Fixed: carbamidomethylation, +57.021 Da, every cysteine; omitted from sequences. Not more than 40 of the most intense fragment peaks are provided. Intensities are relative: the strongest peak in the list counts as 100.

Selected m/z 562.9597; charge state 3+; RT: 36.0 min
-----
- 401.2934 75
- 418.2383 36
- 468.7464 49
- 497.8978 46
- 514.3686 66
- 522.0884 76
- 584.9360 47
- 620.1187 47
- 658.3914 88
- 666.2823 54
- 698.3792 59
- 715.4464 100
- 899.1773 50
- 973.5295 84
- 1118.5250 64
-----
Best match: LVAGDEEEESNLLLR [good, 90%]
Mods: none; Mass error: +6.0 ppm; Precursor neutral mass: 1685.857 Da
Peak annotations: 715.4464 (y6+), 973.5295 (y8+), 401.2934 (y3+), 514.3686 (y4+)

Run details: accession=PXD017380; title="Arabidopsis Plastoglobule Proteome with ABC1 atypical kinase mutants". Origin (species): Arabidopsis thaliana. Sample details: strain: Col-0; time: 2.5 weeks growth; medium: soil, 16 hour photoperiod. The proteins were cleaved with trypsin. Instrument: Q Exactive.